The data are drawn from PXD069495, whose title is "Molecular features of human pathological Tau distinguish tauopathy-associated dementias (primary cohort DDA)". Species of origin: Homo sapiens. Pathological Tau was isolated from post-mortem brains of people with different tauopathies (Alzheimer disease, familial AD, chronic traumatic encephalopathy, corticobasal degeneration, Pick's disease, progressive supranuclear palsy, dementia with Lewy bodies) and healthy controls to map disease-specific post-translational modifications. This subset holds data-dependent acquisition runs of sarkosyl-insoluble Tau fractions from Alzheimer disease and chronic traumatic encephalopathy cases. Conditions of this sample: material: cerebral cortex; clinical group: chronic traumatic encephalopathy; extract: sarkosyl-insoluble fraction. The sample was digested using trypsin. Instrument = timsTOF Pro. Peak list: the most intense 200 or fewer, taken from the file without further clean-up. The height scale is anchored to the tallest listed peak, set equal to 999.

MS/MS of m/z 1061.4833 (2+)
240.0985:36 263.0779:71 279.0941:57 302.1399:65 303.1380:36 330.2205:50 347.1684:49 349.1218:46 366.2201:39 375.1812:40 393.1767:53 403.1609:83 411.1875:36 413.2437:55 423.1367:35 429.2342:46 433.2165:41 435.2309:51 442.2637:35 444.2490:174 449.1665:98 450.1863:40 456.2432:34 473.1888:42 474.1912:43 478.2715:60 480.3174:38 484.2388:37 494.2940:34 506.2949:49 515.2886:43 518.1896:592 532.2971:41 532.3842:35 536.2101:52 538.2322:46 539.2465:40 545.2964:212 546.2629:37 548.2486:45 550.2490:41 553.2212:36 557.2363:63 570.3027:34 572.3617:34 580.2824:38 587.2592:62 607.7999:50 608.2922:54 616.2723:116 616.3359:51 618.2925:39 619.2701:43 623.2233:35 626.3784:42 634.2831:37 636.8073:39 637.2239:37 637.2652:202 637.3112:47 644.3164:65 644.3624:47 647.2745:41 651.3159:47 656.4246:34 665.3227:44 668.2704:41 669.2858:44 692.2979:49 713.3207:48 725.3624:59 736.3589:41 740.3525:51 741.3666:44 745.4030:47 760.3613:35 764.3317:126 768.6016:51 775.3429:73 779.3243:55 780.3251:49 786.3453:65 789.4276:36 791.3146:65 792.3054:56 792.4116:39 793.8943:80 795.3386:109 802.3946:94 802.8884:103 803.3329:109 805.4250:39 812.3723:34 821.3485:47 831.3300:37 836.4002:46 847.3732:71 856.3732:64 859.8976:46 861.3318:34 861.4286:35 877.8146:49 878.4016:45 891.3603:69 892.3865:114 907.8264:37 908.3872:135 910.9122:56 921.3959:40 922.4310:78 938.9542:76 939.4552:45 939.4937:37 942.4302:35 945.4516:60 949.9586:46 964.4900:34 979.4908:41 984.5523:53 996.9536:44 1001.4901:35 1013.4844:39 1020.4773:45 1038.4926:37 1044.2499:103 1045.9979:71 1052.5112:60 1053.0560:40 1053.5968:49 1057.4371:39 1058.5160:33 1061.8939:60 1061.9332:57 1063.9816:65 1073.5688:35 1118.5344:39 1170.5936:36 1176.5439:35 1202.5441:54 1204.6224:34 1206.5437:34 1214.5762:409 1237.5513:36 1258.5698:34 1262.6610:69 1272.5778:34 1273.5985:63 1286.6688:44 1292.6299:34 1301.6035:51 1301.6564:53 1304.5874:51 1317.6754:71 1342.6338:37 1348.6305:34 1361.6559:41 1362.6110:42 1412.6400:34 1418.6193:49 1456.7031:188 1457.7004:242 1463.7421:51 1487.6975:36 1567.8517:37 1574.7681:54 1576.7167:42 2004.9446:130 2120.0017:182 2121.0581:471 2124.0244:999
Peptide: DSVM[Oxidation]VSWSPPVASFDYYR
Probability correct: 0.90
Modified residues: oxidation on M4
Monoisotopic mass: 2120.9513 Da
Share of listed intensity explained: 12%
Bonds covered: 10 of 17
Protein's organism: Homo sapiens
Neutral mass: 2120.952 Da
Order not shown by the fragments: D1-V3, S13-F14, D15-R18
Peak identities: 302.1399 b3, 449.1665 b4, 484.2388 b5-64, 548.2486 b5, 607.7999 y10^2, 616.2723 y4, 651.3159 y11^2, 803.3329 b7-18, 821.3485 b7, 908.3872 b8, 910.9122 y15^2, 921.3959 y7, 1020.4773 y8, 1038.4926 b10-64, 1214.5762 y10, 1272.5778 b12, 1301.6035 y11, 1487.6975 y12